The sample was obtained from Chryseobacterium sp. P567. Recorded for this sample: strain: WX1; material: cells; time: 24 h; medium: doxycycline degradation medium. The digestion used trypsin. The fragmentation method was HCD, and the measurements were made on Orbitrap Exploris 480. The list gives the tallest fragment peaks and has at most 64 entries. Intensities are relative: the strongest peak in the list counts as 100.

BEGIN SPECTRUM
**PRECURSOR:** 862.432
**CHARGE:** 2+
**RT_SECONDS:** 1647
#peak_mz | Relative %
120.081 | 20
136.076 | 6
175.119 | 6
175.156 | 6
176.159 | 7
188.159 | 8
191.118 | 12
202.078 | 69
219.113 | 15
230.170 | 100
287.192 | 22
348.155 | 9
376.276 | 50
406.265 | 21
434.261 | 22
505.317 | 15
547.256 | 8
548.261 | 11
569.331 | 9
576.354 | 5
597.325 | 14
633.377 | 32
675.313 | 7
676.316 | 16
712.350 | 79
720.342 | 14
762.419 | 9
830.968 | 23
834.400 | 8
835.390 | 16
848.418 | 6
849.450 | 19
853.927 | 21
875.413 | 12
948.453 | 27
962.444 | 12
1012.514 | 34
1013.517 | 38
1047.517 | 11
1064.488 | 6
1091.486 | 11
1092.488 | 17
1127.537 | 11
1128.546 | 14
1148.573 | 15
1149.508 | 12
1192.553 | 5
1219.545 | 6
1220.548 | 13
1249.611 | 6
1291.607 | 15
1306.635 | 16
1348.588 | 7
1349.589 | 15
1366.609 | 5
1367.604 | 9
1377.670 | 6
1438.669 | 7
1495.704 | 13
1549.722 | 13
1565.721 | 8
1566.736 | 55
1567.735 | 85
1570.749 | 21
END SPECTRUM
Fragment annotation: 376.276 -> y1 +K[+229.1629], 505.317 -> y2 +E, 576.354 -> y3 +A, 633.377 -> y4 +G, 762.419 -> y5 +E, 849.450 -> y6 +S, 1012.514 -> y7 +Y, 1127.537 -> y8 +D, 287.192 -> b1 +[+229.1629]-G, 434.261 -> b2 +F, 597.325 -> b3 +Y, 712.350 -> b4 +D, 875.413 -> b5 +Y, 962.444 -> b6 +S, 1091.486 -> b7 +E, 1219.545 -> b9 +GA, 1348.588 -> b10 +E, 406.265 -> a2, 569.331 -> a3, 120.081 -> Imm-F, 136.076 -> Imm-Y, 230.170 -> tag ion, 1013.517 -> y7 iso1, 1128.546 -> y8 iso1
Sequence: [+229.1629]-GFYDYSEGAEK[+229.1629]
ID confidence: 99%
Modified residues: a TMT 6/10/11-plex tag on the N-terminus and a TMT 6/10/11-plex tag on K11
Calculated mass: 1722.8507 Da
Intensity explained: 47%
Bonds covered: 10 of 10
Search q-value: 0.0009
Measured neutral mass: 1722.849 Da
Order not fixed by the main ion series: none